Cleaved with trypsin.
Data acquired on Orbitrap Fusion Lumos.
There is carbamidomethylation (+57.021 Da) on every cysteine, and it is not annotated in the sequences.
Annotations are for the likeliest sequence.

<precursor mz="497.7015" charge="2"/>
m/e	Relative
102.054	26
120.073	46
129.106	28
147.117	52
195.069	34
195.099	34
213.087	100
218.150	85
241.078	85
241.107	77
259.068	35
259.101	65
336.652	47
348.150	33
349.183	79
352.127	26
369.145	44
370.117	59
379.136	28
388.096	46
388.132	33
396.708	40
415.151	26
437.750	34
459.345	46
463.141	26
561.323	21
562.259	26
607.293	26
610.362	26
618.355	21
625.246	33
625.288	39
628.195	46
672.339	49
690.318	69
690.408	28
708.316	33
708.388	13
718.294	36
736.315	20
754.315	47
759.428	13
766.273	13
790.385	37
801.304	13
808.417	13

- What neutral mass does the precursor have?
  The value is 993.388 Da, the product of (m/z − 1.00728) and 2.

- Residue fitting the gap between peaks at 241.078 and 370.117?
  The residue matching the gap of 129.039 is glutamate (E), residue mass 129.043.

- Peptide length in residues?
  A total of 8 residues.

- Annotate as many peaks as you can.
  - y1 +K, 147.117
- y2 +A, 218.150
- y3 +M, 349.183
- y5 +EM(ox), 625.288
- y6 +E, 754.315
- b2 +(pyro)-QE, 241.078
- b3 +E, 370.117
- y6-CH4SO, 690.318
- y6-H2O, 736.315
- y6-NH3++, 369.145
- b3-H2O, 352.127
- b5-H2O, 628.195
- a2, 213.087
- internal EEE, 388.132
- imm. E, 102.054

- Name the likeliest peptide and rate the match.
  (pyro)-QEEEM(ox)MAK (confidence 95%); alternatively (pyro)-QEEEMM(ox)AK (confidence 5%)
The doubt is over which residue is modified.

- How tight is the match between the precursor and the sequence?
  m/z (calc) = 497.6964; error = +10.2 ppm.

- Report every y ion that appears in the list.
  y1, y2, y3, y5 and y6.